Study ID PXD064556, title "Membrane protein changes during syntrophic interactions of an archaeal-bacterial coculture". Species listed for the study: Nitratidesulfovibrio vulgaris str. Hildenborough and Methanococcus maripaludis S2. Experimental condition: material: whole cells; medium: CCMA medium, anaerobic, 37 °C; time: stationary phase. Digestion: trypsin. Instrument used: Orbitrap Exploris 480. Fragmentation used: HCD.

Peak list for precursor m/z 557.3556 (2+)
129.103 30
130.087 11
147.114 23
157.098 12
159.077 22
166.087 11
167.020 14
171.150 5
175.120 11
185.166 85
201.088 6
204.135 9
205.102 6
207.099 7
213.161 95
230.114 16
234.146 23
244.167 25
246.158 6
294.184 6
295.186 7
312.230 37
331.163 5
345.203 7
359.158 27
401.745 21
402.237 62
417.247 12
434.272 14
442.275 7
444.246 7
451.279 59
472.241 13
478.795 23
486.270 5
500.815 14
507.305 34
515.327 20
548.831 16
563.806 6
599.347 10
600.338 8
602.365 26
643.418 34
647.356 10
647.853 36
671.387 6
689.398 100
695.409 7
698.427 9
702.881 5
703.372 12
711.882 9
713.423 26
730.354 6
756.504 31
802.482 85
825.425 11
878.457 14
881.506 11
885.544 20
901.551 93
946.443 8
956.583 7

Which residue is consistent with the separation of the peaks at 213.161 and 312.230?
With a residue mass of 99.068, valine (V) matches the gap of 99.069.

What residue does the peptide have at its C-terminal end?
It is lysine (K).

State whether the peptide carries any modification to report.
Negative.

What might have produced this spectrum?
LVVLSGKGGVGK
Chance of being right: 99%

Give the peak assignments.
689.398 [y8], 213.161 [b2], 901.551 [y10], 185.166 [a2], 802.482 [y9], 451.279 [y10++], 312.230 [b3], 129.103 [y1-H2O], 602.365 [y7], 147.114 [y1], 401.745 [y9++], 500.815 [y11++], 157.098 [internal GV], 417.247 [y5], 130.087 [y1-NH3], 204.135 [y2], 442.275 [y10-H2O++], 345.203 [y8++], 671.387 [y8-H2O]
Further peaks fit a co-eluting peptide: TGAEIKIPASK [z=2] - 159.077 [b2], 230.114 [b3], 234.146 [y2], 359.158 [b4], 402.237 [y4], 472.241 [b5], 600.338 [b6], 643.418 [y6], 713.423 [b7], 756.504 [y7], 885.544 [y8], 956.583 [y9]